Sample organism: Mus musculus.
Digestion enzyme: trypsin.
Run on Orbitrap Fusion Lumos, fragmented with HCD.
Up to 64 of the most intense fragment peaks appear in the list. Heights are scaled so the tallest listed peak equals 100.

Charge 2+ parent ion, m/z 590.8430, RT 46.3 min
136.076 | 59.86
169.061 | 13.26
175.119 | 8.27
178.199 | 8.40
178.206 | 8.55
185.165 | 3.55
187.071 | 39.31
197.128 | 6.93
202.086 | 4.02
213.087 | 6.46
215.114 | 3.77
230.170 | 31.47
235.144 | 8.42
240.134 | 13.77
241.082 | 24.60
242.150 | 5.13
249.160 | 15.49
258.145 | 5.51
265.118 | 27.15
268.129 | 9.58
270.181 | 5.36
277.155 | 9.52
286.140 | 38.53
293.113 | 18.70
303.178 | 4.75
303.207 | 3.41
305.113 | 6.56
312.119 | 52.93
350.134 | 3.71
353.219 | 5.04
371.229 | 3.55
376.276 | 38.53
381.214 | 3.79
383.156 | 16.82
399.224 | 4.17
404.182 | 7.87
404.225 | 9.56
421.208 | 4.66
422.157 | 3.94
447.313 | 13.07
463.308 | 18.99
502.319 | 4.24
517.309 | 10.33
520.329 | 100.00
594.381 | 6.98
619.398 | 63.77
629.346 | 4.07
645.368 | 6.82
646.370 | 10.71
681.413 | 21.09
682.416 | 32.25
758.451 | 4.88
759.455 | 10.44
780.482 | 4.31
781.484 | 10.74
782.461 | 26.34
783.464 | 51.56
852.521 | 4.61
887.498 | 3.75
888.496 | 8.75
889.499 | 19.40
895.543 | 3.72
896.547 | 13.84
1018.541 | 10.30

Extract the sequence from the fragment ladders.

Precursor m/z 590.8430 at 2+ works out to 1179.671 Da neutral mass.

y ions read from the C-terminal end; the starting point is water plus a proton (19.018):
y1 376.276: +357.258 = K(+229.16)
y2 463.308: +87.032 = S
y3 520.329: +57.021 = G
y4 619.398: +99.069 = V
y5 782.461: +163.063 = Y
y6 895.543: +113.082 = L/I
Remainder from the last y ion to MH+: 285.14 = a gap, perhaps E + R, or V + W

b ions: N-terminus first, starting mass one proton (1.007):
b? 187.071: +186.064 = a gap, perhaps W, or A + D, or E + G
b? 286.140: +99.069 = V
b? 399.224: +113.084 = L/I

Partial sequence: [186.064]VLYVGSK[+229.1629]. L = Leu or Ile.

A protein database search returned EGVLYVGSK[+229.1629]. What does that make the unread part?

Gap 186.064 -> EG (186.064)
The whole peptide comes to 1179.670 Da, against 1179.671 measured.

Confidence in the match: 0.99
Ions assigned:
136.076  Y immonium
169.061  b2-H2O
187.071  b2
230.170  intact tag
249.160  int(LY-CO)
258.145  a3
268.129  b3-H2O
270.181  int(GVL)
277.155  int(LY)
286.140  b3
371.229  a4
376.276  y1
381.214  b4-H2O
399.224  b4
463.308  y2
502.319  y3-H2O
520.329  y3
619.398  y4
782.461  y5
895.543  y6